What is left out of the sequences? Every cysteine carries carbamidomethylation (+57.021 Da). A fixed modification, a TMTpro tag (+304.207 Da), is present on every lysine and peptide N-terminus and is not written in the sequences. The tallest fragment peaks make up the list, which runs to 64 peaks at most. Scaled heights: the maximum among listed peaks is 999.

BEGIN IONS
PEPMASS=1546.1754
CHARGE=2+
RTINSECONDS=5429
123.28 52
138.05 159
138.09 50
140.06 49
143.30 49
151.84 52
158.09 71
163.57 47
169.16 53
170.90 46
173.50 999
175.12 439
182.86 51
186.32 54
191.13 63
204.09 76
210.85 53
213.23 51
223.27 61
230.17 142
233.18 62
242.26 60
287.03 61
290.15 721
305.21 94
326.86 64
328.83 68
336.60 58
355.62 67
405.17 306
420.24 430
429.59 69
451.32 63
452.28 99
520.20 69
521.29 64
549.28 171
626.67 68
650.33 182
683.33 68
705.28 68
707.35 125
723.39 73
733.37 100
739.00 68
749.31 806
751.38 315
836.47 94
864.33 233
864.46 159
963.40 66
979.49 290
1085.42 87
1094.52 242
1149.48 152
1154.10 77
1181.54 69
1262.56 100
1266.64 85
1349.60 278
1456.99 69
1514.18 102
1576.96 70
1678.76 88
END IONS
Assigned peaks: y6 749.31, y2 290.15, y1 175.12, b1 420.24, b4 751.38, y3 405.17, b6 979.49, y11 1349.60, b7 1094.52, y7 864.33, b3 650.33, b2 549.28, b5 864.46, y9 1149.48, parent-CH4SO 2+ 1514.18, y10 1262.56, b4-H2O 733.37, whole tag 305.21, a5 836.47, b13-CH4SO 1678.76, a4 723.39, y1-NH3 158.09, y4 520.20, b8 1181.54, y8 963.40, a2 521.29
Candidate: DETTIDDSIM[Oxidation]DADSLWVDTQDDDR
Posterior probability: 0.99
Competing matches: -
Mods: oxidation on M10
Monoisotopic mass: 3090.3420 Da
Precursor error: -1.9 ppm
Matched intensity: 62%
Source protein: Microtubule-associated protein 2 (Map2, P15146)
Organism: Rattus norvegicus

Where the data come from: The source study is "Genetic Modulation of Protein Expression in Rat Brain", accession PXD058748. The specimen is from Rattus norvegicus. Experimental condition: material: whole brain. Proteins were subjected to digestion with trypsin. Which instrument and fragmentation? Orbitrap Fusion and HCD.